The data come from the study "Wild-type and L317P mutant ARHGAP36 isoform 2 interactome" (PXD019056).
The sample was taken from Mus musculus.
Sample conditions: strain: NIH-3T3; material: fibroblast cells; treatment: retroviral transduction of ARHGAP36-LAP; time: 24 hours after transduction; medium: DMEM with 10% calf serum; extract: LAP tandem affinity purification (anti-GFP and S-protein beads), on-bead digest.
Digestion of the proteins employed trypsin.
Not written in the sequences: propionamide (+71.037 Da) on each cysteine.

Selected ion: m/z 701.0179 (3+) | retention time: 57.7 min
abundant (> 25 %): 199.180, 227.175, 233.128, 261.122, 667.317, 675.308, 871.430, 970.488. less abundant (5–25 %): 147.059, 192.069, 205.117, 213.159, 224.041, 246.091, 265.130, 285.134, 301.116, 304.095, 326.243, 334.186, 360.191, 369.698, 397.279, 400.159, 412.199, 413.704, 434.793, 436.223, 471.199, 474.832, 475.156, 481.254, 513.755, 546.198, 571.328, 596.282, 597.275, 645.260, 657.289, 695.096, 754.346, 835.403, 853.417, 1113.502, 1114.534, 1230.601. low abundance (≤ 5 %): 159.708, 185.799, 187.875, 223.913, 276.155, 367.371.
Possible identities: {"IIVACEGNPYVPVHFDASV": "99%"}
PTMs: only the fixed ones
Elemental formula: C96H145N23O28S
Calculated monoisotopic mass: 2100.0350 Da
Bond coverage: 10 of 18
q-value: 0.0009
Taxon: Bos taurus
Measured neutral mass: 2100.032 Da
Termini: one end was not made by the enzyme
Ions assigned:
205.117: y2+ +SV
276.155: y3+ +A
675.308: y6+ +HFD
436.223: y8++ +PV
970.488: y9+ +V
227.175: b2+ +II
326.243: b3+ +V
397.279: b4+ +A
571.328: b5+ +C
871.430: b8+ +EGN
1230.601: b11+ +PYV
657.289: y6-H2O+
853.417: b8-H2O+
1114.534: b10-NH3+
199.180: a2+
213.159: int(IV)
233.128: int(PY-CO)
246.091: int(AC)
261.122: int(PY)
285.134: int(HF)
301.116: int(EGN)
304.095: int(CE)
334.186: int(PVH)
360.191: int(PYV)
400.159: int(HFD)
471.199: int(HFDA)
475.156: int(CEGN)
481.254: int(PVHF)
596.282: int(PVHFD)
667.317: int(PVHFDA)